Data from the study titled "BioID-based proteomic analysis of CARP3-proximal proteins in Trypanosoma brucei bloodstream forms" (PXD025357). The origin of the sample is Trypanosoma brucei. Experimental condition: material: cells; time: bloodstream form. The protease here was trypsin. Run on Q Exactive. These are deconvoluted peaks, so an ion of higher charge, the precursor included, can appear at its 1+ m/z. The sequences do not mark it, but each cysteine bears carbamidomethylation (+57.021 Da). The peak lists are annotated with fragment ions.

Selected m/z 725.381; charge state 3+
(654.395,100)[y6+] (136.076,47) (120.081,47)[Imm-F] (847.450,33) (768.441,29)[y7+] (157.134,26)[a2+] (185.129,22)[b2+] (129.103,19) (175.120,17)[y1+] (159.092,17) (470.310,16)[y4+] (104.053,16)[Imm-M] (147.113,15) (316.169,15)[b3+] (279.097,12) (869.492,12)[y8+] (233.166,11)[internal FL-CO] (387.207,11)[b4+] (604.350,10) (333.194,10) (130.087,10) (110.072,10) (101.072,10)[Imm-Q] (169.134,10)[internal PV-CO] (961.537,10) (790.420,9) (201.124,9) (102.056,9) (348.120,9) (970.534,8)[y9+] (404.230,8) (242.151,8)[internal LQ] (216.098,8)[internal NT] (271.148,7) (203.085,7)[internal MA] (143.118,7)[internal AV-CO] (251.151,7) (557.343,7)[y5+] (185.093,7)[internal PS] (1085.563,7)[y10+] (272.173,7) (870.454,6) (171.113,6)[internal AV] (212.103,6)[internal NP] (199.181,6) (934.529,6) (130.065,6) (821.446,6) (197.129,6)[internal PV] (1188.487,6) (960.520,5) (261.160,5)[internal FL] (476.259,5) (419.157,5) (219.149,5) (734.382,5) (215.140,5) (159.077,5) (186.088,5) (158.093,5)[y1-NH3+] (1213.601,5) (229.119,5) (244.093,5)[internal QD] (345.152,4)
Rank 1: ALMAVNTFLQDTTNPSPVVR
Assignment confidence: confident, 99%
Elemental formula: C95H156N26O30S; Calculated monoisotopic mass: 2173.1201 Da; Matched intensity: 55%; Cleavages seen: 11 of 19; Species: Trypanosoma brucei; Observed mass: 2173.121 Da